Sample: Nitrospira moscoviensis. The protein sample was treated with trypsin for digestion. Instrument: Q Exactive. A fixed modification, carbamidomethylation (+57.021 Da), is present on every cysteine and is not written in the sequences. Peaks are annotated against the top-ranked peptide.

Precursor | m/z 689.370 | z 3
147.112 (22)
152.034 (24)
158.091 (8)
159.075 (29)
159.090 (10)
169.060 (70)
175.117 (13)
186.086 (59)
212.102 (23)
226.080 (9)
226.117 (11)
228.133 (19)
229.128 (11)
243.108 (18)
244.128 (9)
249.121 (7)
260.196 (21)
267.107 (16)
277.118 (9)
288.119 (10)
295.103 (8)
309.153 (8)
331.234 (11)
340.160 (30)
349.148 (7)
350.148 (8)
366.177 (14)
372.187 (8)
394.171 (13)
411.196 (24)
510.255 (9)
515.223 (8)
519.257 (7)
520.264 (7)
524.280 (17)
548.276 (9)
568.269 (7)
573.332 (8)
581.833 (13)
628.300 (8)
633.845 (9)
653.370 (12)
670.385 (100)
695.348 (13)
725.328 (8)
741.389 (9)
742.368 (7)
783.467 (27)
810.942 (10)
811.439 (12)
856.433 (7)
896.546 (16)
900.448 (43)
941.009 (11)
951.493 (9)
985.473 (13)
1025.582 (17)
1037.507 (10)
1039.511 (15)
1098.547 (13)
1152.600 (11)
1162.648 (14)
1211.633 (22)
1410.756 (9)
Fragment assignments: y6 670.39; b2-17 169.06; b2 186.09; int. PNQ 340.16; y7 783.47; b5-18 411.20; int. PN 212.10; y1 147.11; y2 260.20; int. VQ 228.13; b3 243.11; y9 1025.58; int. PNQAL 524.28; y8 896.55; int. HE 267.11; y10 1162.65; y10^2+ 581.83; y14-17^2+ isotope 811.44; y17^2+ 941.01; int. GSV-18 226.12; y3 331.23; y14-17^2+ 810.94; int. GSV 244.13; b3-17 226.08; b18-18^2+ 951.49; y12 1410.76; int. QGSV 372.19; a2 158.09; y5 573.33; int. TFHE 515.22; int. TF 249.12
Sequence: GQGSVQVTFHEIIPNQALK
Chance of being right: 0.99
Other candidates: none in contention
Formula: C92H148N26O28 | Monoisotopic mass: 2065.0956 Da | Neutral mass: 2065.088 Da | Residues the ladder does not order: G1-Q2, S4-V7, T8-F9, N15-Q16